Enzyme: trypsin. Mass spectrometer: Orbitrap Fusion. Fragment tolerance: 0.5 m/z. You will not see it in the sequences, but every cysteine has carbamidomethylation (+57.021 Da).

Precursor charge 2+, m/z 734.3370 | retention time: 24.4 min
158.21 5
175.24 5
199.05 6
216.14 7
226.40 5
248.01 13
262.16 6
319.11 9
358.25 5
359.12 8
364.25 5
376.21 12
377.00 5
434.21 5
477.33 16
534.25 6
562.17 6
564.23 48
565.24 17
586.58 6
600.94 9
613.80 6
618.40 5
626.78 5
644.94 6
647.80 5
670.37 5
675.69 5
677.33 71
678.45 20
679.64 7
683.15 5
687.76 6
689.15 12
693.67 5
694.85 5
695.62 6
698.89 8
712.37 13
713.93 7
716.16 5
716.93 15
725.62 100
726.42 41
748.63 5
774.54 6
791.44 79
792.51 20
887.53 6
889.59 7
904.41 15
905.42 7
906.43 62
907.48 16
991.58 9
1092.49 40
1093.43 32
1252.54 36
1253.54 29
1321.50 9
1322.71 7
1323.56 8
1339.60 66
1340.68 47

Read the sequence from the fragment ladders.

Precursor m/z 734.3370 at 2+ works out to 1466.659 Da neutral mass.

From a start of water plus a proton (19.018), the y ions read from the C-terminal end:
y1 175.24: +156.22 = R
y2 262.16: +86.92 = S
y4 477.33: +215.17 = a gap, perhaps K/Q + S, or N + T
y5 564.23: +86.90 = S
y7 791.44: +227.21 = a gap, perhaps A + R, or K/Q + V, or L/I + N
y8 906.43: +114.99 = D
y9 1092.49: +186.06 = W
y10 1252.54: +160.05 = C(+57.02)
y11 1339.60: +87.06 = S
From the final y ion to the whole peptide (MH+): 128.07 = K/Q

b series, read from the N-terminus, starting from a proton (1.007):
b2 216.14: +215.13 = a gap, perhaps K/Q + S, or N + T
b4 562.17: +346.03 = a gap, perhaps C(+57.02) + W
b(n) 904.41: +342.24 = a gap, perhaps R + W
b(n) 991.58: +87.17 = S

These singly charged ions give only part of the sequence: (K/Q)SCWD(227.21 Da)S(215.17 Da)SR.

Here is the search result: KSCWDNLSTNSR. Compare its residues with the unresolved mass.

Gap 227.21 -> NL (227.127)
Gap 215.17 -> TN (215.091)
Its calculated mass is 1466.657 Da, and the precursor gives 1466.659.

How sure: very high
Peak identities:
- 158.21: y1-NH3
- 175.24: y1
- 199.05: b2-NH3
- 216.14: b2
- 262.16: y2
- 359.12: b3-NH3
- 376.21: y3 or b3
- 477.33: y4
- 534.25: a4
- 562.17: b4
- 564.23: y5
- 565.24: y5 M+1
- 626.78: y10^2+
- 670.37: y11^2+
- 677.33: y6 or b5
- 725.62: precursor-H2O^2+
- 791.44: y7
- 792.51: y7 M+1
- 887.53: b7-NH3
- 904.41: b7
- 905.42: b7 M+1
- 906.43: y8
- 907.48: y8 M+1
- 991.58: b8
- 1092.49: y9
- 1093.43: y9 M+1
- 1252.54: y10
- 1253.54: y10 M+1
- 1321.50: y11-H2O
- 1339.60: y11
- 1340.68: y11 M+1